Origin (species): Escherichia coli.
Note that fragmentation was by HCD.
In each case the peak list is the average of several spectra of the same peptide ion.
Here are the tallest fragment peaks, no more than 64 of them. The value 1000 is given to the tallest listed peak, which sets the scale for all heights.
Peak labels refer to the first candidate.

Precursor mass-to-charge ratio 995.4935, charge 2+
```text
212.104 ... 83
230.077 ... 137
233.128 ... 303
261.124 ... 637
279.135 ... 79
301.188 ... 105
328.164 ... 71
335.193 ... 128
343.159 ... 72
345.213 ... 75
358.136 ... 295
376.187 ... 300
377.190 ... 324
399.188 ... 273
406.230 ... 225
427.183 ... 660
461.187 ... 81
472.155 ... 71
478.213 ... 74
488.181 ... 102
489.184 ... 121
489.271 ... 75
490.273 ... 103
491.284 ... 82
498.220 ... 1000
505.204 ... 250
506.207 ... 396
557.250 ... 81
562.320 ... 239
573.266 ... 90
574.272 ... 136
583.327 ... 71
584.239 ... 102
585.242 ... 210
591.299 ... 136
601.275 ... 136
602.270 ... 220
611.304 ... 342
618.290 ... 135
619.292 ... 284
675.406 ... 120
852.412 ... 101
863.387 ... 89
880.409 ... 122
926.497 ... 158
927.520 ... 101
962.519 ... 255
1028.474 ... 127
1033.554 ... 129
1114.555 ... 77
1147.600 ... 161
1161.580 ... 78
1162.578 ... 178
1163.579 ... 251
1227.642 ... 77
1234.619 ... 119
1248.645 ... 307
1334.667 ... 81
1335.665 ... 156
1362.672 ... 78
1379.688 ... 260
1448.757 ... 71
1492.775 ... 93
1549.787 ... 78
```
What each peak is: y3 = 335.193, a4 = 399.188, y4 = 406.230, b4 = 427.183, b5 = 498.220, y6 = 562.320, b6 = 611.304, y7 = 675.406, y10 = 962.519, b10 = 1028.474, y11 = 1033.554, y12 = 1147.600, y13 = 1248.645, y14 = 1379.688, y15 = 1492.775
Putative IDs:
1. E[Glu->pyro-Glu]SDLALMTNAGTEIGVASTK (0.99)
PTMs: cyclisation to pyroglutamate on E1; Calculated mass: 1988.9725 Da; Intensity explained: 37%; Bonds covered: 11 of 19; Organism: Escherichia coli; Residues the ladder does not order: E1-L4, G11-E13, G15-V16, S18-K20